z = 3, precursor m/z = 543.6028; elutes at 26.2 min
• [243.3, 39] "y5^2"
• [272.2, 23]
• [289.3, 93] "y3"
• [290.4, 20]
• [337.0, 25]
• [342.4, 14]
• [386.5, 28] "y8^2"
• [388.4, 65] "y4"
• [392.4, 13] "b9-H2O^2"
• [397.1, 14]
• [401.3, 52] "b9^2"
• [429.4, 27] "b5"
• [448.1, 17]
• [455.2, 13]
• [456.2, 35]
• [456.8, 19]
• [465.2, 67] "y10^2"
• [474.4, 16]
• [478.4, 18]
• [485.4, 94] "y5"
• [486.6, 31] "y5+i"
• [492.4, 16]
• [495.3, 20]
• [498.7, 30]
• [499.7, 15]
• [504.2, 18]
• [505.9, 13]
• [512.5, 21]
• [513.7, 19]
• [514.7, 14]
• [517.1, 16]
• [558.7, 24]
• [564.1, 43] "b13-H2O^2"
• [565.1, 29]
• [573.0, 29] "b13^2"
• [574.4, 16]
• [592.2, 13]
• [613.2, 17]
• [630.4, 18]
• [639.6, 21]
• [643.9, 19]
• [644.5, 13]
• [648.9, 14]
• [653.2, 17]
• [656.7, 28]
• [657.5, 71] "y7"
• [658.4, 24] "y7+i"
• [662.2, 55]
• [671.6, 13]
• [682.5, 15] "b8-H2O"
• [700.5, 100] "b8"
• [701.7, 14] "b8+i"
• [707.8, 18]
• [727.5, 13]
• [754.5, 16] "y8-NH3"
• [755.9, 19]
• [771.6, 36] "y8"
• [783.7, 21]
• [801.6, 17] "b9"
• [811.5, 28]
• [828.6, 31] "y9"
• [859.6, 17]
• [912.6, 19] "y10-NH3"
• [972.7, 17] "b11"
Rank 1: GDKGATGLTGNDGPVGGR (firm, 99%)
Modified residues: none | Theoretical neutral mass: 1627.7914 Da | Error: -3.0 ppm | Bonds covered: 8 of 17 | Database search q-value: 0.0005 | Neutral mass: 1627.787 Da | Residues the ladder does not order: G1-A5, T6-L8, D12-G13, G16-R18

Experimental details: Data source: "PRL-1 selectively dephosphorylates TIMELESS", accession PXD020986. Species sampled: Drosophila melanogaster. Recorded for this sample: strain: S2; material: cells, immunoprecipitated gel band. The protease used was trypsin. Instrument = LTQ Orbitrap Elite; fragmentation = CID. Fragment tolerance: 0.5 m/z.